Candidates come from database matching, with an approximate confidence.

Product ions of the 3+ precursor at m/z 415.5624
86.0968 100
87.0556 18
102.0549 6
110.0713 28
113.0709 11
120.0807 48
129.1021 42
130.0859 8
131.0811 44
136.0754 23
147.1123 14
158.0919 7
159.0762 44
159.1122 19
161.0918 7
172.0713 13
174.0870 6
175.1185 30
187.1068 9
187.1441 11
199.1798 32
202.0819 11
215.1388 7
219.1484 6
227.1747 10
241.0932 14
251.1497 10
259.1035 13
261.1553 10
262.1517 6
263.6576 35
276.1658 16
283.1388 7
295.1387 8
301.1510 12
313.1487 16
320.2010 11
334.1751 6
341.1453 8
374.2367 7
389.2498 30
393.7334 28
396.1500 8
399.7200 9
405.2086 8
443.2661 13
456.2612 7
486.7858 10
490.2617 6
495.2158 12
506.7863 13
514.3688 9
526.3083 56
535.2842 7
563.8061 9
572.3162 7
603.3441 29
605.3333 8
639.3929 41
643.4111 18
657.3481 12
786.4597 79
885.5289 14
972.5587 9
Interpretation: TGNSVFLHITR, firm
Mods: none
Theoretical neutral mass: 1243.6673 Da
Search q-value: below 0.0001
Stretches of unproven order: none
What each peak is: 86.10 immonium L/I, 786.46 y6+, 526.31 y4+, 120.08 immonium F, 159.08 b2+, 131.08 a2+, 639.39 y5+, 263.66 y4++, 175.12 y1+, 389.25 y3+, 110.07 immonium H, 393.73 y6++, 159.11 internal SV-CO, 87.06 immonium N, 276.17 y2+, 241.09 internal GNS-H2O, 885.53 y7+, 172.07 internal GN, 443.27 y7++, 259.10 internal GNS, 301.15 internal NSV, 320.20 y5++, 202.08 internal NS, 187.14 internal IT-CO, 251.15 internal LH, 486.79 y8++, 972.56 y8+, 563.81 y10-NH3++, 187.11 internal SV, 283.14 internal NSV-H2O, 572.32 y10++, 215.14 internal IT, 158.09 y1-NH3+, 174.09 internal NS-CO, 334.18 internal SVF

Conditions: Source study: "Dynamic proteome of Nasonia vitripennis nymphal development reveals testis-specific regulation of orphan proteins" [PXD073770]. Origin (species): Nasonia vitripennis. Digested with trypsin. Measurements were performed with Q Exactive HF as the instrument.